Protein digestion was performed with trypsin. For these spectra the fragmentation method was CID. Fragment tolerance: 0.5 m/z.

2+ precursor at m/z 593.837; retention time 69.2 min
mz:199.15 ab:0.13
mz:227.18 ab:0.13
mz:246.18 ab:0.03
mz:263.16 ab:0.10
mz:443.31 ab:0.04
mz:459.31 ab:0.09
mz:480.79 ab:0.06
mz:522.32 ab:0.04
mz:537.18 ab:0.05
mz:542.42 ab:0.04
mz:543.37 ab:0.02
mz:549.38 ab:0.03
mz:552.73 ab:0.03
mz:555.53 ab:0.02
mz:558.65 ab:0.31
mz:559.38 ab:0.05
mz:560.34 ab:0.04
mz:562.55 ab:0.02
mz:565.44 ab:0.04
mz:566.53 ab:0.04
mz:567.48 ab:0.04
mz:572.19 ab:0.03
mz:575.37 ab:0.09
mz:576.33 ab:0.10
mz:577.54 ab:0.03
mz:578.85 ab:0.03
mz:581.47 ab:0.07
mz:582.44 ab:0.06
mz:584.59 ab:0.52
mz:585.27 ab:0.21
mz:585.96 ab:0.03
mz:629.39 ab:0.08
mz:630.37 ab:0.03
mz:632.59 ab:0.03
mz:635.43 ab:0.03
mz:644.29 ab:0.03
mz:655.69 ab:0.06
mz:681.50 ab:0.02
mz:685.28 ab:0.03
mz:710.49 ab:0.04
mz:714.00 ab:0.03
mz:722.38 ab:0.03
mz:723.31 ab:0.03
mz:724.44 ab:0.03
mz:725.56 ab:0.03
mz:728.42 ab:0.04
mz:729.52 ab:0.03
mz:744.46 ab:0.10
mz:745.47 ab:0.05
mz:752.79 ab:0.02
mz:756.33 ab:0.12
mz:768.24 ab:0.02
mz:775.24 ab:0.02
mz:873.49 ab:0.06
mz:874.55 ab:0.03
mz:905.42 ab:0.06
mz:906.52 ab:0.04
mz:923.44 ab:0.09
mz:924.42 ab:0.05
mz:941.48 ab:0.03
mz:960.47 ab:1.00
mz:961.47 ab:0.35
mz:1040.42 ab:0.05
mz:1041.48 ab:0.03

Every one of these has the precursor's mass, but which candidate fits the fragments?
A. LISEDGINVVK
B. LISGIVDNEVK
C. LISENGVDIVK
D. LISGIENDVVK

Answer: A
Matching the b and y ions to the spectrum gives 15 for A, 8 for B, 11 for C and 8 for D.

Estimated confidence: almost certain
Assignments: 960.47: y9; 584.59: parent-H2O++; 961.47: y9 13C; 199.15: a2; 227.18: b2; 744.46: y7; 459.31: y4; 923.44: b9-H2O; 629.39: y6; 480.79: y9++; 873.49: y8; 745.47: y7 13C; 728.42: b7; 443.31: b4; 941.48: b9; 874.55: y8 13C; 630.37: y6 13C; 246.18: y2